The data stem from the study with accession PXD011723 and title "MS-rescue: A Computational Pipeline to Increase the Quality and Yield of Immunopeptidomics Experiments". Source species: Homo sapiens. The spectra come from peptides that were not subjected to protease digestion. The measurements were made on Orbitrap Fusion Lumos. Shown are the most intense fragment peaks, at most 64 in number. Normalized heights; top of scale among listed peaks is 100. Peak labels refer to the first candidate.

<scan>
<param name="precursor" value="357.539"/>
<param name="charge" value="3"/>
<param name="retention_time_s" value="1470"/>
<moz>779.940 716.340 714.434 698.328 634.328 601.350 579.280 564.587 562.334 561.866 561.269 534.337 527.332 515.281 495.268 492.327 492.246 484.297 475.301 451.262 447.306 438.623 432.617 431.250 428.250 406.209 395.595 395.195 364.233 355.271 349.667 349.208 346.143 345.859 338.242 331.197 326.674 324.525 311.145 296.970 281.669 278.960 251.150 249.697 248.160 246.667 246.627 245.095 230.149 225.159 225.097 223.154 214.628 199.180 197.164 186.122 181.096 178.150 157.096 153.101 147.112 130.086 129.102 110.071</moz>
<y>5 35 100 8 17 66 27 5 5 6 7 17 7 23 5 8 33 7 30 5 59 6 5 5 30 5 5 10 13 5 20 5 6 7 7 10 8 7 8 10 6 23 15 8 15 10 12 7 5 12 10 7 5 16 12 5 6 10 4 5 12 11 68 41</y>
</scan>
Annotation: imm H at 110.071 | y1-H2O+ at 129.102 | y1-NH3+ at 130.086 | y1+ at 147.112 | y4-CH4SO++ at 214.628 | b2-NH3+ at 225.159 | y2-H2O+ at 230.149 | y4++ at 246.627 | b4++ at 246.667 | y2+ at 248.160 | b5-NH3++ at 281.669 | y3-CH4SO+ at 331.197 | b3-NH3+ at 338.242 | int(PM[+15.9949]T) at 346.143 | y6-H2O++ at 349.667 | b3+ at 355.271 | int(LLH) at 364.233 | y3+ at 395.195 | y7-H2O++ at 406.209 | y4-CH4SO+ at 428.250 | int(LLHS) at 451.262 | b4-NH3+ at 475.301 | y4+ at 492.246 | b4+ at 492.327 | y5-CH4SO+ at 515.281 | y5-H2O+ at 561.269 | b5-NH3+ at 562.334 | y5+ at 579.280 | y6-H2O+ at 698.328 | y6+ at 716.340
Likeliest peptide: KLLHSPM[+15.9949]TK 99%
PTMs: oxidation on M7 | Molecular formula: C47H83N13O13S | Cleavages seen: 6 of 8 | Species: Homo sapiens